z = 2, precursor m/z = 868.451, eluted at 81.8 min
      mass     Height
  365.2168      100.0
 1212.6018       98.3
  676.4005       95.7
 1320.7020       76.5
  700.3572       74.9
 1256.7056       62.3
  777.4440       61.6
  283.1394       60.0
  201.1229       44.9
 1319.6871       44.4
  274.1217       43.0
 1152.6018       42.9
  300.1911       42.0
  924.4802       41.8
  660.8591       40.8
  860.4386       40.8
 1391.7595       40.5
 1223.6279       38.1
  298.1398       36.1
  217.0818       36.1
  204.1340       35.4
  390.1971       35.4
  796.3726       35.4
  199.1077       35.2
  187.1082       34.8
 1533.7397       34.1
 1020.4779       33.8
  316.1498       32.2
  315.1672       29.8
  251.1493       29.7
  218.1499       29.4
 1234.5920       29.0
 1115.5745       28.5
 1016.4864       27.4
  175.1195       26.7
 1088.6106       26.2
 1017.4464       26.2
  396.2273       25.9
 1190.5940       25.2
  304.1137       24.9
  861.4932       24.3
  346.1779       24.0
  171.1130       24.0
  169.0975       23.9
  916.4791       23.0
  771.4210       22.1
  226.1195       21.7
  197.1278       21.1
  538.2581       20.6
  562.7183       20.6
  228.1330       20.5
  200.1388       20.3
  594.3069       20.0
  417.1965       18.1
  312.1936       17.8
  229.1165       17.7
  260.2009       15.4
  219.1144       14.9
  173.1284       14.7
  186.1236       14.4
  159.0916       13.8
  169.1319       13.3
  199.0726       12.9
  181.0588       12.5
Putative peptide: LSDTPANLM(+15.99)TPTIFAK
Confidence: 99%
Chemical formula: C77H126N18O25S; Explained intensity: 29%; From protein: Cytosol aminopeptidase (g.16878, A0A1B6FFC7); Protein positions: 216-231; Measured neutral mass: 1734.887 Da; Order not fixed by the main ion series: L1-S2, P5-L8, P11-I13, A15-K16
Assignments: [(218.1499, "y2"), (365.2168, "y3"), (676.4005, "y6"), (777.4440, "y7"), (924.4802, "y8"), (1319.6871, "y12"), (201.1229, "b2"), (316.1498, "b3"), (417.1965, "b4"), (200.1388, "y2-H2O"), (298.1398, "b3-H2O"), (173.1284, "a2"), (283.1394, "int(PAN)"), (304.1137, "int(SDT)")]

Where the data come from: Recorded for this sample: organism: Cuerna striata; material: spermatostyles (pooled from several males); extract: SDS-PAGE gel slice, in-gel tryptic digest; fraction: gel slice 2. The proteins underwent trypsin digestion. Instrument = Orbitrap Fusion Lumos.